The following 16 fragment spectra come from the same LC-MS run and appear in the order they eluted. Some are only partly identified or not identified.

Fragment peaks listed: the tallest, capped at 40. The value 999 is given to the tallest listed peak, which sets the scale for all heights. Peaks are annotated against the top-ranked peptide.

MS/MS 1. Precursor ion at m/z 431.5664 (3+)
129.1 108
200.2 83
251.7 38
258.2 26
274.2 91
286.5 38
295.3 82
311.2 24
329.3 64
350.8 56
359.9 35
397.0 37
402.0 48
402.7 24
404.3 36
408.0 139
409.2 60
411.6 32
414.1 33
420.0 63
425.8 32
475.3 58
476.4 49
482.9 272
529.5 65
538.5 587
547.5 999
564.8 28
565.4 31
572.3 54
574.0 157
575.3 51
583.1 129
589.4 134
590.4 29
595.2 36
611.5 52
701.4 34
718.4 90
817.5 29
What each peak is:
y9^2 547.5
y9-H2O^2 538.5
y8^2 482.9
b10^2 574.0
y10^3 408.0
y5 589.4
y1-H2O 129.1
y6 718.4
b2 200.2
y5^2 295.3
b3 329.3
y4 475.3
y5-NH3 572.3
y10^2 611.5
b5 575.3
y3 404.3
y6^2 359.9
y7 817.5
y5+i 590.4
y2-H2O 258.2
b3-H2O 311.2
Proposed peptide: AKEFVENAKEK [0.99]
Calculated mass: 1291.6772 Da
Backbone bonds with an ion: 9 of 10

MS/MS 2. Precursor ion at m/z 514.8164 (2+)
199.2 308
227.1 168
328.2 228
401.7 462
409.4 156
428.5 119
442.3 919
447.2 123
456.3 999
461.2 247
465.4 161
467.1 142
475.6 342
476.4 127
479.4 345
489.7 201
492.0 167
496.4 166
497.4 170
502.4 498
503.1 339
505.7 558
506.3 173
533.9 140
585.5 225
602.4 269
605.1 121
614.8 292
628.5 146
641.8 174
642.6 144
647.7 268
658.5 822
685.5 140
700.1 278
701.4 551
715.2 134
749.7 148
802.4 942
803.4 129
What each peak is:
b8^2 456.3
y7 802.4
prec-H2O^2 505.7
y6 701.4
y7^2 401.7
a2 199.2
y5 602.4
y3 or b3 328.2
b2 227.1
y4 465.4
b4-H2O 409.4
y7+i 803.4
Proposed peptide: LITVHHPIV [0.99]
Calculated mass: 1027.6179 Da
Backbone bonds with an ion: 5 of 8

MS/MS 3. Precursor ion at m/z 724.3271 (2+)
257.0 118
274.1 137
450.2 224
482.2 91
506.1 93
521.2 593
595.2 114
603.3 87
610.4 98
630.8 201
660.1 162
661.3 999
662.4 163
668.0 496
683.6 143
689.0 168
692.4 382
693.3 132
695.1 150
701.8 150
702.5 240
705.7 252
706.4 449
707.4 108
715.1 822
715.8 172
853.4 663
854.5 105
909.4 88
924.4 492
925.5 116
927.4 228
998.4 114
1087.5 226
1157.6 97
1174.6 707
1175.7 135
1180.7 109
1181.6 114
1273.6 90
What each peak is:
prec-H2O^2 715.1
y10 1174.6
y7 853.4
y4 521.2
y11^2 668.0
y8 924.4
b8 927.4
y9 1087.5
y3 450.2
b2 274.1
y10+i 1175.7
y8+i 925.5
b9 998.4
b5 595.2
y7+i 854.5
y10-NH3 1157.6
b4-H2O 506.1
b11 1273.6
b8-H2O 909.4
Proposed peptide: IC[Carbamidomethyl]SYAQGFAQM[Oxidation]R [0.99]
Calculated mass: 1446.6384 Da
Backbone bonds with an ion: 8 of 11

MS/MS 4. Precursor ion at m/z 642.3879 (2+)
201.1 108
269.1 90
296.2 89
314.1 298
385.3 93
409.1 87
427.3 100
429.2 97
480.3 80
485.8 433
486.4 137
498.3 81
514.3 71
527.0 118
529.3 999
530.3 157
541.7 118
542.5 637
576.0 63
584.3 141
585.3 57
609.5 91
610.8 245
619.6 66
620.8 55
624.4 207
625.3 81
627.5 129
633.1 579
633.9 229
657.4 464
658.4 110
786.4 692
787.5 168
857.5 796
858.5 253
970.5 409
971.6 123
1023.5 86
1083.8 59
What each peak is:
y5 529.3
y8 857.5
y7 786.4
y10^2 542.5
prec-H2O^2 633.1
y6 657.4
y9^2 485.8
y9 970.5
b3 314.1
y8+i 858.5
y7+i 787.5
y5+i 530.3
y9+i 971.6
y6+i 658.4
b2 201.1
b4 427.3
y8^2 429.2
b3-H2O 296.2
b4-H2O 409.1
b5 498.3
b5-H2O 480.3
y10 1083.8
Proposed peptide: SLILAEKPSVAR [0.99]
Calculated mass: 1282.7609 Da
Backbone bonds with an ion: 6 of 11

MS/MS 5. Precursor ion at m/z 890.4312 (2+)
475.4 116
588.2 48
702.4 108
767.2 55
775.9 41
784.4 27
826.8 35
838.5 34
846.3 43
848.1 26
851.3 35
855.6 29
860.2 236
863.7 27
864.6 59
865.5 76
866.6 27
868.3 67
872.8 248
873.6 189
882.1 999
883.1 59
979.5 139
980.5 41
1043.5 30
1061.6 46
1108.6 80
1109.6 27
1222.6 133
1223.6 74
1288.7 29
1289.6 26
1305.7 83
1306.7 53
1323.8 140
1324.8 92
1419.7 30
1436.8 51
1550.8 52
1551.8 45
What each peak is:
y11 1323.8
y8 979.5
y10 1222.6
y4 475.4
y6 702.4
y11+i 1324.8
b11 1305.7
y9 1108.6
y7 865.5
y10+i 1223.6
y13 1550.8
y12 1436.8
b9-NH3 1061.6
y13+i 1551.8
y13^2 775.9
y8+i 980.5
b12 1419.7
b11-NH3 1288.7
b7-NH3 784.4
y7+i 866.6
y9+i 1109.6
b11-NH3+i 1289.6
Proposed peptide: TQNLTNENYNINDVK [0.99]
Calculated mass: 1778.8435 Da
Backbone bonds with an ion: 10 of 14

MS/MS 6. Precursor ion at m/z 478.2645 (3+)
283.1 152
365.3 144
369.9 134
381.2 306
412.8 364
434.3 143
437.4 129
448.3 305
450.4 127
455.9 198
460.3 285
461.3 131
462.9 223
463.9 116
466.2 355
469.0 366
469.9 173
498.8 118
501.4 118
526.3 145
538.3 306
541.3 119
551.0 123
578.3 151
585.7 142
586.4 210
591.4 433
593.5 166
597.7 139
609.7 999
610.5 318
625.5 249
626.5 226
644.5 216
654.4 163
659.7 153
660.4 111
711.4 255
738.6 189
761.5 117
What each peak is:
y5 609.7
b8^2 412.8
y5+i 610.5
y4 538.3
b9^2 448.3
b7 711.4
b6 654.4
y12^2 659.7
y3 437.4
b5 541.3
b10^2 498.8
Proposed peptide: DKAPEIGLATVYR [0.99]
Calculated mass: 1431.7722 Da
Backbone bonds with an ion: 7 of 12

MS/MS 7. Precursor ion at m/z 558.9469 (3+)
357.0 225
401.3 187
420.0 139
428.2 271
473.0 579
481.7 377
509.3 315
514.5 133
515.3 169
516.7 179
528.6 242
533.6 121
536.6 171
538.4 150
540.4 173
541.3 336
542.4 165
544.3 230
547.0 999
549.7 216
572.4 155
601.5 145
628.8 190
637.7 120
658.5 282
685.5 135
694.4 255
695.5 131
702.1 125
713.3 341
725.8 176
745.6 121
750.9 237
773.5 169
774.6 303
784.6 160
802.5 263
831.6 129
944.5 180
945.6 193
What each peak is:
y9-H2O^2 473.0
y9^2 481.7
b6 713.3
b9^2 509.3
y6 658.5
b7-H2O^2 428.2
y8 802.5
b13^2 694.4
b14^2 750.9
y3 401.3
b4 515.3
y5 601.5
y4 514.5
y7 745.6
Proposed peptide: HVYDPTC[Carbamidomethyl]GSGSLLLR [0.99]
Calculated mass: 1673.8195 Da
Backbone bonds with an ion: 10 of 14

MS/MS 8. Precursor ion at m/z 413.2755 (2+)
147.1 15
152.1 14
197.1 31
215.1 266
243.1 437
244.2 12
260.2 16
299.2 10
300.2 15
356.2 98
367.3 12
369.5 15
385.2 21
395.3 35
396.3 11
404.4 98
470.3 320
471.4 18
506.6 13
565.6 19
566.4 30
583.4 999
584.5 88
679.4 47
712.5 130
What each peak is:
y5 583.4
b2 243.1
y4 470.3
a2 215.1
y6 712.5
prec-H2O^2 404.4
b3 356.2
y5+i 584.5
b6 679.4
y4+i 471.4
y2 260.2
y1 147.1
Proposed peptide: LEIPIIK [0.99]
Calculated mass: 824.5371 Da
Backbone bonds with an ion: 5 of 6

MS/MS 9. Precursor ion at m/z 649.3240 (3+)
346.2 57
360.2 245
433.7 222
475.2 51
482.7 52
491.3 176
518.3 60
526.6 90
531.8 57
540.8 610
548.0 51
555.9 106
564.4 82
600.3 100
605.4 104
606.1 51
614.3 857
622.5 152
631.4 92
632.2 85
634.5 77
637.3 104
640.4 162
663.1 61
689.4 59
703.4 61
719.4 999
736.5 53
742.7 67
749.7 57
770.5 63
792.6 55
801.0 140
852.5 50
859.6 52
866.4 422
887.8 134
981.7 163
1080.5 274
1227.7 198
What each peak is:
y6 719.4
b9^2 614.3
b8^2 540.8
y7 866.4
b8 1080.5
y6^2 360.2
y7^2 433.7
b9 1227.7
b7^2 491.3
b7 981.7
y5 622.5
b12^2 801.0
b9-H2O^2 or y5-NH3 605.4
b10^2 663.1
b5 689.4
y3 346.2
b8-H2O^2 531.8
b11^2 736.5
y9^2 548.0
y4 475.2
b6 852.5
Proposed peptide: RQQIYYEVFPFEGNR [0.99]
Calculated mass: 1944.9482 Da
Backbone bonds with an ion: 8 of 14

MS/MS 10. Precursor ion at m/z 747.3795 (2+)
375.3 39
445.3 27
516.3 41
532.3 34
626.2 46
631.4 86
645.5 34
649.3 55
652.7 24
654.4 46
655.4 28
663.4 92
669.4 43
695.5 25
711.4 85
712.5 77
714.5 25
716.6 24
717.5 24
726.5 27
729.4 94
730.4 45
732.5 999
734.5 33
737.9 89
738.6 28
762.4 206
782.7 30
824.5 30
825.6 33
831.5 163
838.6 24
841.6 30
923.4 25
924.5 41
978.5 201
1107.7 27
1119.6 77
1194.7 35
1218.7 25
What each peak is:
y6 732.5
b7 762.4
y8 978.5
y7 831.5
b6 663.4
prec-H2O^2 737.9
b10 1119.6
y11^2 654.4
b5 516.3
y3 375.3
y10 1194.7
a7 734.5
b8-H2O 841.6
y9 1107.7
b11 1218.7
y6-H2O 714.5
Proposed peptide: ADISEFVPPYVEK [0.99]
Calculated mass: 1492.7450 Da
Backbone bonds with an ion: 8 of 12

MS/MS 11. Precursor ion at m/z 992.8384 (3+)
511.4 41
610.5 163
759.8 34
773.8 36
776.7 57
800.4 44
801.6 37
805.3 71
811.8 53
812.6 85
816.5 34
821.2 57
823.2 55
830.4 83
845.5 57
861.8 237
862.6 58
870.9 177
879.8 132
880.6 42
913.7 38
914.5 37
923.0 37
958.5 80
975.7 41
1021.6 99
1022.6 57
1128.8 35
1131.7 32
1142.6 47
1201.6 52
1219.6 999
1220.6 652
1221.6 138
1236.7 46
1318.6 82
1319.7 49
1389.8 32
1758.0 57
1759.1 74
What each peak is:
y10 1219.6
y10+i 1220.6
b17-H2O^2 or b17-NH3^2 870.9
y10^2 610.5
b17^2 879.8
y8 1021.6
b16^2 830.4
y11 1318.6
b17+i 1759.1
b17 1758.0
y8+i 1022.6
b16-H2O^2 821.2
y10-H2O 1201.6
y11+i 1319.7
b9 913.7
y12 1389.8
Proposed peptide: LKVSTTPDASDVFIIAVPTPNNDDQYR [0.60]; or other [0.40]

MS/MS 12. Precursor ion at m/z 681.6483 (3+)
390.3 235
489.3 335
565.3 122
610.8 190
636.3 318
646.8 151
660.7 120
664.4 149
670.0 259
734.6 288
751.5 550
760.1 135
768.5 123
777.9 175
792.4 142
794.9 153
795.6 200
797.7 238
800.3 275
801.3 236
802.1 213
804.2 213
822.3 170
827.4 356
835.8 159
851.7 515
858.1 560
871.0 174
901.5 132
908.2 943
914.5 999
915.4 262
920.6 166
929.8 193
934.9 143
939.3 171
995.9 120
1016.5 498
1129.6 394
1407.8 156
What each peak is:
y7 914.5
y6 751.5
b9 1016.5
b10 1129.6
b14^2 827.4
y4 489.3
y5 636.3
y12-H2O^2 734.6
y7+i 915.4
y11-H2O^2 670.0
y3 390.3
y15^2 929.8
b13^2 777.9
y15-H2O^2 920.6
b11^2 646.8
b16^2 934.9
b8 901.5
b10^2 565.3
Proposed peptide: NANEEELTDIYDFVQSR [0.99]
Calculated mass: 2041.9229 Da
Backbone bonds with an ion: 9 of 16

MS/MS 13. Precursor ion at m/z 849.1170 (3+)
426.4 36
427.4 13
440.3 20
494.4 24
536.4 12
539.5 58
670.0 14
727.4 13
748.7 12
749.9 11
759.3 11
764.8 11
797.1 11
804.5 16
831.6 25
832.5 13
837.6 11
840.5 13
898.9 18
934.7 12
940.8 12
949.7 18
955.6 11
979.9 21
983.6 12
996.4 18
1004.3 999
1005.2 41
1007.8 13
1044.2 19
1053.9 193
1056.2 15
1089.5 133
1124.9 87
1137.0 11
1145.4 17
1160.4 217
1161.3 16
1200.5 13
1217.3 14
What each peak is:
y17^2 1004.3
y21^2 1160.4
y18^2 1053.9
y19^2 1089.5
y20^2 1124.9
b6 539.5
Proposed peptide: ILAAAVPLLDDFDIELTEAHHNK [0.90]
Calculated mass: 2544.3224 Da
Backbone bonds with an ion: 5 of 22

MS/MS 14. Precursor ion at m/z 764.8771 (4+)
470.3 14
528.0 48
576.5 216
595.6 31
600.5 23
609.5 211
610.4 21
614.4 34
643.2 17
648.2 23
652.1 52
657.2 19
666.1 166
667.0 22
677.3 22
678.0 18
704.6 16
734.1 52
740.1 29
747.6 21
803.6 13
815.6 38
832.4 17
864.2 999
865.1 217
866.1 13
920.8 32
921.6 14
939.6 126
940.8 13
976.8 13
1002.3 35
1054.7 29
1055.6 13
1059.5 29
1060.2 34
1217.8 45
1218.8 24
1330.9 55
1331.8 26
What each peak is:
y14^2 864.2
y14^3 576.5
b10^2 609.5
b11^2 666.1
b8 939.6
b11 1330.9
y12^2 734.1
b9^2 528.0
b10 1217.8
y13^2 815.6
y16^2 1002.3
y15^2 920.8
b9 1054.7
y17^2 1059.5
b11+i 1331.8
b10+i 1218.8
y11^2 677.3
b8+i 940.8
b9+i 1055.6
Proposed peptide: LQERPTTLDYIPYIFDSFMELHGDR [0.90]
Calculated mass: 3055.4750 Da
Backbone bonds with an ion: 7 of 24

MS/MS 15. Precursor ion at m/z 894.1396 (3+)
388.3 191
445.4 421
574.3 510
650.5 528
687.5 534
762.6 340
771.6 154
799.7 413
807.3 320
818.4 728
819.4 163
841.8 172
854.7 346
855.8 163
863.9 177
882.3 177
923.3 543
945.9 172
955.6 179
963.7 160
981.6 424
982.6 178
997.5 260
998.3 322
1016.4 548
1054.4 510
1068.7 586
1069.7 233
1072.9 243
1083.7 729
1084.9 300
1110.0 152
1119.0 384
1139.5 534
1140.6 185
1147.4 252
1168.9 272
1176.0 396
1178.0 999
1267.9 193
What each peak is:
y23^2 1178.0
b11 1083.7
y8 818.4
y10 1068.7
y20^2 1016.4
b18-H2O^2 923.3
y7 687.5
y11 1139.5
b6 650.5
b20^2 1054.4
y6 574.3
y9 981.6
y5 445.4
y15^2 799.7
b23^2 1176.0
b21^2 1119.0
b8 854.7
b15-H2O^2 762.6
b16^2 807.3
b11+i 1084.9
y23-H2O^2 1168.9
b19^2 997.5
b22^2 1147.4
y21^2 1072.9
y10+i 1069.7
b25^2 1267.9
y4 388.3
y11+i 1140.6
b9 955.6
y9+i 982.6
y17^2 863.9
b17-H2O^2 841.8
b8+i 855.8
y8+i 819.4
b15^2 771.6
Proposed peptide: LNVPLIGFTGAPFTLASYMIEGGPSK [0.99]
Calculated mass: 2679.3982 Da
Backbone bonds with an ion: 16 of 25

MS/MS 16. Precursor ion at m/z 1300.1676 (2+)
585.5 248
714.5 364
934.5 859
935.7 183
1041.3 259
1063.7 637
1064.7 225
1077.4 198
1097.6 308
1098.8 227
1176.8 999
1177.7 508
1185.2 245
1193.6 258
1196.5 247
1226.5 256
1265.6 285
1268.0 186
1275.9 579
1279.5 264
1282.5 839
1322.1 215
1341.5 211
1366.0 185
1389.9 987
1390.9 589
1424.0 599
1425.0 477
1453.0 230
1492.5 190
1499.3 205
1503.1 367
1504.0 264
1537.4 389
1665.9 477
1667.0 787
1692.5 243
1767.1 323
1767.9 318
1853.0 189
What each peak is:
y10 1176.8
y12 1389.9
b8 or y8 934.5
y9 1063.7
b12 1424.0
y12+i 1390.9
y11 1275.9
y10+i 1177.7
y14 or b14 1665.9
b12+i 1425.0
y13 1503.1
y6 714.5
y15 1767.1
y15+i 1767.9
b9 1097.6
y13+i 1504.0
b10-NH3 1193.6
y5 585.5
b9+i 1098.8
y9+i 1064.7
Proposed peptide: IDTDIFQTYINVLEGYEVTLPR [0.90]
Calculated mass: 2598.3217 Da
Backbone bonds with an ion: 8 of 21

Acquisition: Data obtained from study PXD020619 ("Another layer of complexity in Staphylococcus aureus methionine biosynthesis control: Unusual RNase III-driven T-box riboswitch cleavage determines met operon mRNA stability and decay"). The biological source of the sample is Staphylococcus aureus subsp. aureus str. Newman. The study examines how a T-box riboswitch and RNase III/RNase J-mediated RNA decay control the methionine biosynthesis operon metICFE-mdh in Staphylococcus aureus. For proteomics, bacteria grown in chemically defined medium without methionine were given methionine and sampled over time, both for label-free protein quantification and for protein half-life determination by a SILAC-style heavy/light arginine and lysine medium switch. Recorded for this sample: strain: Newman; material: cells; medium: chemically defined medium without methionine; treatment: methionine addition after methionine deprivation; dose: 10 mM methionine; time: 240 min after methionine addition; method: Orbitrap Elite, label-free. Protease: trypsin. Ions fragmented via CID. The fragment scans are low resolution (about ±0.5 m/z).